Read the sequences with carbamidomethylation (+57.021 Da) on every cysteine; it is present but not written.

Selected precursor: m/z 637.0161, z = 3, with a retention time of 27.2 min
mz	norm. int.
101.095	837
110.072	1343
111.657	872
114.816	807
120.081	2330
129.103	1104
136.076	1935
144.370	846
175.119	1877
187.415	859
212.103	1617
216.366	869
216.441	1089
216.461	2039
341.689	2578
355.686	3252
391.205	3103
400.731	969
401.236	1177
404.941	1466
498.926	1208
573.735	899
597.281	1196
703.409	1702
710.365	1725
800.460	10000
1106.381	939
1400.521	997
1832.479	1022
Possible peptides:
1. HAIAM[+15.9949]GIAASAVPSLLQSR (confidence 90%)
PTMs: oxidation on M5 | Monoisotopic mass: 1908.0251 Da | Bonds covered: 6 of 18 | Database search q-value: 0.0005 | Source protein: Large ribosomal subunit protein uL4 (H312_02237, A0A059F047) | Protein positions: 119-137
Fragment ions: imm(H) = 110.072; y1 = 175.119; b7 2+ = 355.686; b8 2+ = 391.205; y7 2+ = 400.731; b6 = 597.281; y6 = 703.409; b7 = 710.365; y7 = 800.460

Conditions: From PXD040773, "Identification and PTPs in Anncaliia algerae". The sample was obtained from Anncaliia algerae. Sample conditions: material: purified polar tubes from germinated spores; extract: sequential extract: 2.5% SDS, then 2.5% SDS with 100 mM DTT. Proteins were proteolysed with trypsin. Tandem mass spectra were obtained on Q Exactive HF by means of HCD fragmentation.